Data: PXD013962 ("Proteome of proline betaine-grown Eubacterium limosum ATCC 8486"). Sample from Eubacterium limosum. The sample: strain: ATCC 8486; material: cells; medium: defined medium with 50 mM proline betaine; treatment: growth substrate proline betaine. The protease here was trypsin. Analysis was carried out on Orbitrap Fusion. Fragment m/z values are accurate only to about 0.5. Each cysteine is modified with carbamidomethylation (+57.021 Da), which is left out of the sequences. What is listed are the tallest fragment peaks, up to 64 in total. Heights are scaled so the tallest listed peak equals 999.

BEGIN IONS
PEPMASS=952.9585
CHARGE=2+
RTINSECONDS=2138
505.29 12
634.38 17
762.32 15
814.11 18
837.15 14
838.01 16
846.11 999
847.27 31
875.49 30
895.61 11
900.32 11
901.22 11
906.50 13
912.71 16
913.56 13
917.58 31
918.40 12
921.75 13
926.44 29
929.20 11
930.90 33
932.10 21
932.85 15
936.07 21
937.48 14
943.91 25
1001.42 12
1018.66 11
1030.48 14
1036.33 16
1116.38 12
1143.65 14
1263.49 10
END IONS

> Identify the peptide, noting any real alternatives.
- DVPGCLM(+15.99)QILQETQEK: 99%

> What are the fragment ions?
- 846.11: y14++
- 917.58: b8
- 875.49: y7
- 943.91: prec-H2O++
- 918.40: b8 iso1

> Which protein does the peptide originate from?
NADH-quinone oxidoreductase subunit E (B2M23_11915, A0AAC9QV83), residues 33 to 48 (not unique: other genes encoding it, 1).

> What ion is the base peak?
The ion observed at m/z 846.11 is y14++. It represents the last 14 residues (PGCLMQILQETQEK), charge 2+.

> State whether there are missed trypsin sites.
No.

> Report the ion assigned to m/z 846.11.
The ion observed at m/z 846.11 is y14++. It represents the last 14 residues (PGCLMQILQETQEK), charge 2+.